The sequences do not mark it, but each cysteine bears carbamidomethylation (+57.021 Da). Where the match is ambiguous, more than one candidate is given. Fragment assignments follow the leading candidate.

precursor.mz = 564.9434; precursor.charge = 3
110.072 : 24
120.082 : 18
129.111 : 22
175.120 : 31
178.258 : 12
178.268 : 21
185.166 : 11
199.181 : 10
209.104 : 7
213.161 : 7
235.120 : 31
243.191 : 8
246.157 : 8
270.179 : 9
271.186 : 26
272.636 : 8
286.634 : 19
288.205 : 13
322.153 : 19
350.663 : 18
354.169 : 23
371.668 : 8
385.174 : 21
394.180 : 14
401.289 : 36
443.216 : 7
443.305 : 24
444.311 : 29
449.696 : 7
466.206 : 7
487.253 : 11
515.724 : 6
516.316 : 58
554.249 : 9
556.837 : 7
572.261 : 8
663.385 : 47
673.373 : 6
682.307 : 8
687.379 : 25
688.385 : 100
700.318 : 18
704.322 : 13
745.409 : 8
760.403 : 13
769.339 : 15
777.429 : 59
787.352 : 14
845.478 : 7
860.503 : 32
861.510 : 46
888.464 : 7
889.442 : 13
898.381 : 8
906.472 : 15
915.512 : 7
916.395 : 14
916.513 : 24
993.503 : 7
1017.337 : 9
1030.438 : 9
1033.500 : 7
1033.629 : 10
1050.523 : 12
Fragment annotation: 110.072 (immonium H) | 120.082 (immonium F) | 175.120 (y1) | 209.104 (int(HA)) | 235.120 (b2) | 286.634 (b5^2) | 288.205 (y2) | 322.153 (b6^2) | 350.663 (b7^2) | 354.169 (b3-H2O) | 385.174 (b8-H2O^2) | 394.180 (b8^2) | 401.289 (y3) | 443.216 (b4) | 449.696 (b9-H2O^2) | 515.724 (b10^2) | 516.316 (y4) | 554.249 (b5-H2O) | 572.261 (b5) | 663.385 (y5) | 682.307 (b7-H2O) | 700.318 (b7) | 760.403 (y6-NH3) | 769.339 (b8-H2O) | 777.429 (y6) | 787.352 (b8) | 888.464 (y7-H2O) | 889.442 (y7-NH3) | 898.381 (b9-H2O) | 906.472 (y7) | 916.395 (b9) | 993.503 (y8) | 1030.438 (b10) | 1033.500 (y9-NH3) | 1050.523 (y9)
Rank 1: HPHAEAGSENFDLLR
Posterior probability: 0.99
Modified residues: none
Elemental formula: C73H109N23O24
Calculated monoisotopic mass: 1691.8016 Da
Mass error: +4.0 ppm
Cleavages seen: 12 of 14
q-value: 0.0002
Protein match: Monooxygenase protein (RHE_CH01460, Q2KA73)
Measured neutral mass: 1691.808 Da
Order not shown by the fragments: H1-P2, H3-A4

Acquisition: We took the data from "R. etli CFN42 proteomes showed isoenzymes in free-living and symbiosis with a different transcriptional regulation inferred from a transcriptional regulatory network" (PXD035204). Sample species: Rhizobium etli CFN 42. Conditions of this sample: strain: CFN42; material: bacteroids from root nodules; setting: symbiosis with Phaseolus vulgaris; time: 18 days post-inoculation. Digestion: trypsin. Setup: LTQ, HCD.